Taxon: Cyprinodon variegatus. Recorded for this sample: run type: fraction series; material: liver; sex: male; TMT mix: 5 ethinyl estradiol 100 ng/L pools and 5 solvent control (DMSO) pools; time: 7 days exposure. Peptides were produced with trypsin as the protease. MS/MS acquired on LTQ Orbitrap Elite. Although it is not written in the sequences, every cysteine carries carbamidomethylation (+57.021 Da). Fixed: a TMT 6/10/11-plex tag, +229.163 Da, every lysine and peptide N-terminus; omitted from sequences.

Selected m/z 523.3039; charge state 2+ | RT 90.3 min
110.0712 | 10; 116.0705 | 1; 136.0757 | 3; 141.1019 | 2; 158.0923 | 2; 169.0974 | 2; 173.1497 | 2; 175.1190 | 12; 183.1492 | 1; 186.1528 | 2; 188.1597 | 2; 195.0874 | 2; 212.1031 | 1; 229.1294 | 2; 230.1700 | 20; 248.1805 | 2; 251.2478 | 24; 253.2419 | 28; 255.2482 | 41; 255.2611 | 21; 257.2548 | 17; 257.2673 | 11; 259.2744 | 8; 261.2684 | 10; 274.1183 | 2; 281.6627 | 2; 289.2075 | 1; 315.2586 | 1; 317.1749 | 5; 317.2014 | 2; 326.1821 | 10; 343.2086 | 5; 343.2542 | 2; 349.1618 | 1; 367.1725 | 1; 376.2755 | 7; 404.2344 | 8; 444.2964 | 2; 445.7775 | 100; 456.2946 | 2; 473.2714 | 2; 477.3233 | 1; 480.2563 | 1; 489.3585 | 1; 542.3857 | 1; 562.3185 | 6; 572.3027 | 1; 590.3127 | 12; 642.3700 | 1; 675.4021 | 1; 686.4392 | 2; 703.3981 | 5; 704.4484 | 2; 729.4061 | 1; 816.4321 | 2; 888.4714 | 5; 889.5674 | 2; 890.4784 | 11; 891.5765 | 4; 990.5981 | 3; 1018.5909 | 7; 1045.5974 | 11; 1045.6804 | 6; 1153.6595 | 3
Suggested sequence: SSWLPAR
Certainty: confident
Modifications: only the fixed ones | Error: +1.3 ppm | Bonds covered: 5 of 6 | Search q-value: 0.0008 | Observed mass: 1044.593 Da
Interpreted peaks:
230.1700,cleaved tag
175.1190,y1
590.3127,b3
1045.5974,parent
326.1821,y3-NH3
404.2344,b2
562.3185,a3
343.2086,y3
703.3981,b4
229.1294,y2-NH3
456.2946,y4
317.2014,b1
158.0923,y1-NH3
675.4021,a4
729.4061,y6
572.3027,b3-H2O
642.3700,y5
289.2075,a1